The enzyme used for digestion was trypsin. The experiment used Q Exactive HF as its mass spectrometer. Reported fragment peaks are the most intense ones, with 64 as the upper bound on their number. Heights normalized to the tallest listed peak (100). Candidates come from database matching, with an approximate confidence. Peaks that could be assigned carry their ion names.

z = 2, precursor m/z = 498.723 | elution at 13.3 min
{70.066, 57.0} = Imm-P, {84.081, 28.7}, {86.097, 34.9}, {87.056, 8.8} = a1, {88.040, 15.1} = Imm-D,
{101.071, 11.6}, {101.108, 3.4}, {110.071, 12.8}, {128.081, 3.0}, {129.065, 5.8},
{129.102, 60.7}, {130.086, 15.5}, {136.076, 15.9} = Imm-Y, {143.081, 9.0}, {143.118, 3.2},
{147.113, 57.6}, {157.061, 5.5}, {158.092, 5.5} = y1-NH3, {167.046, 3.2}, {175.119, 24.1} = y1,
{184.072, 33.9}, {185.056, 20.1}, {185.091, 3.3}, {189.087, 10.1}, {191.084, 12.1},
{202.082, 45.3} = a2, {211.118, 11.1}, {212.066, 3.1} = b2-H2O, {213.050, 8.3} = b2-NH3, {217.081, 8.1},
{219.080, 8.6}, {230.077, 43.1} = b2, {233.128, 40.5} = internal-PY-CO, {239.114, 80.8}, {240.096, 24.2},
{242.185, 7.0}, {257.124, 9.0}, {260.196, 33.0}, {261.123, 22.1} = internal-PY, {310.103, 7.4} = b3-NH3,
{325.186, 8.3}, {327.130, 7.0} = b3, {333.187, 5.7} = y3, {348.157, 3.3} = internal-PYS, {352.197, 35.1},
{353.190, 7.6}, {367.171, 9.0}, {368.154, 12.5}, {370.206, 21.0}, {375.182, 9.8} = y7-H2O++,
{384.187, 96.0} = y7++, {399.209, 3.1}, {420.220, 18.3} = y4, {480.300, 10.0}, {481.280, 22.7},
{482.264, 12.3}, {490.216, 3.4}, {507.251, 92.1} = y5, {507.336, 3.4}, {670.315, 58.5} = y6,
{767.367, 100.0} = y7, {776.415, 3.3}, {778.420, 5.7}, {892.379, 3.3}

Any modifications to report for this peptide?
No, nothing to report.

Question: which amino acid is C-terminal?
The residue is arginine (R).

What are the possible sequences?
NDPYSSSAR, 99%

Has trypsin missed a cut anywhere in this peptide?
No.

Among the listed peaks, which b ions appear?
b2 and b3.

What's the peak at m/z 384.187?
You are looking at y7++ at m/z 384.187, which corresponds to the last 7 residues (PYSSSAR), charge 2+.

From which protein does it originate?
Vinculin (A0A7M7QJ03), residues 96 to 104; the same sequence is also encoded elsewhere (other genes: 3).